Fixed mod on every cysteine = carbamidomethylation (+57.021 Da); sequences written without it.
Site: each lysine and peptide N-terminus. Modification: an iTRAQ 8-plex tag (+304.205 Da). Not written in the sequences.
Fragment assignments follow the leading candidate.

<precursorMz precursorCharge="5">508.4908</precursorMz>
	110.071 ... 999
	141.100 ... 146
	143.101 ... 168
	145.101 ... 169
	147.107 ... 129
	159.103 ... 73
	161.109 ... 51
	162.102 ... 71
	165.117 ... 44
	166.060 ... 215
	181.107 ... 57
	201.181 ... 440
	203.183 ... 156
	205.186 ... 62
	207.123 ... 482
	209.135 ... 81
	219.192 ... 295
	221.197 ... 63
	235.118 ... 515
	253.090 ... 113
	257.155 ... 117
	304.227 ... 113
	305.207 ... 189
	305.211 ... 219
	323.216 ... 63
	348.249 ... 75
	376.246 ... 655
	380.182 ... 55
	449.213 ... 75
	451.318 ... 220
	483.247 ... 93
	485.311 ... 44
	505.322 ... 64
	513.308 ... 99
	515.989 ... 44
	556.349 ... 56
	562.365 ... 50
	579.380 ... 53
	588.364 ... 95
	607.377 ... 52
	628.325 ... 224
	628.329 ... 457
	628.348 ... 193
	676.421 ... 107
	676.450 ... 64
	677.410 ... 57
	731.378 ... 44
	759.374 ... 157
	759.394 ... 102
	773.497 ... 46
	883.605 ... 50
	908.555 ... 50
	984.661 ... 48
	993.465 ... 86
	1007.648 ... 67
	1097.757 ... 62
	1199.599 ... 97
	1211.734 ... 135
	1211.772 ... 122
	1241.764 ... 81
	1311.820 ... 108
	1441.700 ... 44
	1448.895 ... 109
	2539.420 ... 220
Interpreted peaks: 451.32 -> y1, 883.61 -> y2, 984.66 -> y3, 1097.76 -> y4, 1311.82 -> y6, 1448.90 -> y7, 773.50 -> y8^2, 515.99 -> y8^3, 376.25 -> b1, 513.31 -> b2, 257.16 -> b2^2, 628.33 -> b3, 759.37 -> b4, 1441.70 -> b10, 348.25 -> a1, 485.31 -> a2, 731.38 -> a4, 449.21 -> int PHVD, 110.07 -> imm(H), 305.21 -> tag ion
Plausible peptides:
  AHDMPHPHVDLTKK - 99%
Modified residues: only the fixed ones
Elemental formula: C92[13C]21H184N31[15N]3O29S
Theoretical neutral mass: 2537.4305 Da
Share of listed intensity explained: 39%
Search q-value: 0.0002
Protein: Cupin type-1 domain-containing protein (Ahy_A03g010686, A0A445DN63)

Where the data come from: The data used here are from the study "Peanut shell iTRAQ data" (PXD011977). Origin (species): Arachis hypogaea. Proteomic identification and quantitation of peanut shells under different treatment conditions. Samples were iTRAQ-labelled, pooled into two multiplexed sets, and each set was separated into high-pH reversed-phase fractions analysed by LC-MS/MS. Sample details: run type: fraction series; material: shell; extract: high-pH reversed-phase peptide fraction; itraq channels: mixed treatment conditions. Protease: trypsin. Data acquired on TripleTOF 5600.